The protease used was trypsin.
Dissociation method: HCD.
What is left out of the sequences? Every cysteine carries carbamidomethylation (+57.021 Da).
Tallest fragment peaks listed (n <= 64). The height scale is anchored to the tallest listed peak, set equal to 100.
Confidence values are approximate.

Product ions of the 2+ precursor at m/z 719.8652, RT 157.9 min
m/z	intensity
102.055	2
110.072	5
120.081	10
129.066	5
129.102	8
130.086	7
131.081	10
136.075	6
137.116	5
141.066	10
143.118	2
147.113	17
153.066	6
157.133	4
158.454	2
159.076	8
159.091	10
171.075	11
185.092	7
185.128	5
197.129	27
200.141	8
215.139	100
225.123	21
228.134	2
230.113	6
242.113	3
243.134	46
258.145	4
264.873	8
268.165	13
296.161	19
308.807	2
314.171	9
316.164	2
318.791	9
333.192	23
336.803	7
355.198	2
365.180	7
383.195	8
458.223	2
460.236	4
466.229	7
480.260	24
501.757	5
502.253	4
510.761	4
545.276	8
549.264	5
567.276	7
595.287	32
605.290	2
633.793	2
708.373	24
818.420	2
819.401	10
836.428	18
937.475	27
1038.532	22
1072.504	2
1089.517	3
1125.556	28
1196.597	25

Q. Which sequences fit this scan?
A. ELASTTQIDFWK
Conf.: secure, 99%

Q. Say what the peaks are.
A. y1+ 147.113 | y2+ 333.192 | y3+ 480.260 | y4+ 595.287 | y5+ 708.373 | y6+ 836.428 | y7+ 937.475 | y8+ 1038.532 | y9+ 1125.556 | y10+ 1196.597 | b2+ 243.134 | b3+ 314.171 | b5+ 502.253 | y1-H2O+ 129.102 | y1-NH3+ 130.086 | y2-NH3+ 316.164 | y6-H2O+ 818.420 | y6-NH3+ 819.401 | y7-H2O++ 460.236 | y8-H2O++ 510.761 | b2-H2O+ 225.123 | b3-H2O+ 296.161 | b4-H2O+ 383.195 | b10-NH3+ 1089.517 | a1+ 102.055 | a2+ 215.139 | internal AS-CO 131.081 | internal AS-H2O 141.066 | internal LA-CO 157.133 | internal AS 159.076 | internal LA 185.128 | internal TQ 230.113 | internal TQID 458.223 | imm(F) 120.081 | imm(W) 159.091

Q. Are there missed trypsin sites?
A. No.

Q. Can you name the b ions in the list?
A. b2, b3 and b5.